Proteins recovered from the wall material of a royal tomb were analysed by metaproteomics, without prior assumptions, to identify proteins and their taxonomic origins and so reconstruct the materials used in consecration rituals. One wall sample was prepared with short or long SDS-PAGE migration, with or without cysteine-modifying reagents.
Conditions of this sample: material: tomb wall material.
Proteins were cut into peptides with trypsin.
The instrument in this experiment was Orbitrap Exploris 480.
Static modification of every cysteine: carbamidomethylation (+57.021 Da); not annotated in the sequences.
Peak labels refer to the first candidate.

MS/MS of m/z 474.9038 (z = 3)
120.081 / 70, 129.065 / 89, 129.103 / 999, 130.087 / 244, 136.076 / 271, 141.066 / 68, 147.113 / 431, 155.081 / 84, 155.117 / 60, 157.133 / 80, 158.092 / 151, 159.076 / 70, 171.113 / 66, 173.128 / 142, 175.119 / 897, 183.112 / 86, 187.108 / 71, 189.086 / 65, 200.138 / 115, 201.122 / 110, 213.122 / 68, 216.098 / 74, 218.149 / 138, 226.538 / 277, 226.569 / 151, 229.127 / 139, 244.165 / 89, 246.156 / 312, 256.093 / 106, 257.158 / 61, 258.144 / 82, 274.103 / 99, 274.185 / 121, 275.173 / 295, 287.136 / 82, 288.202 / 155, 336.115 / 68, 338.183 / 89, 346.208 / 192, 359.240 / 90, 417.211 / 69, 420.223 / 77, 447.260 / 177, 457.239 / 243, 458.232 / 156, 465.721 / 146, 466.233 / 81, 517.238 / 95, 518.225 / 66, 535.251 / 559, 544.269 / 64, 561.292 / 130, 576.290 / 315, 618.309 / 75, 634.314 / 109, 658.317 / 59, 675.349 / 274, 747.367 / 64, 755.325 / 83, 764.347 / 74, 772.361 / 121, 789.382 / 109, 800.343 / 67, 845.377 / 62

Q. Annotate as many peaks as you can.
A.
120.081  b3-H2O++
129.103  y1-H2O
130.087  y1-NH3
136.076  imm. Y
147.113  y1
183.112  b2-NH3
200.138  b2
201.122  y2-NH3
218.149  y2
257.158  b3
258.144  y3-NH3
275.173  y3
287.136  internal NTA
346.208  y4
420.223  b4
447.260  y5
517.238  b5-H2O
518.225  b5-NH3
535.251  b5
544.269  y6-NH3
561.292  y6
634.314  b6
658.317  y7-NH3
675.349  y7
772.361  y8-NH3
789.382  y8
845.377  b8-NH3

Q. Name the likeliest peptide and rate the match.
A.
* KAGYDVNNNTAGAK, probability 99%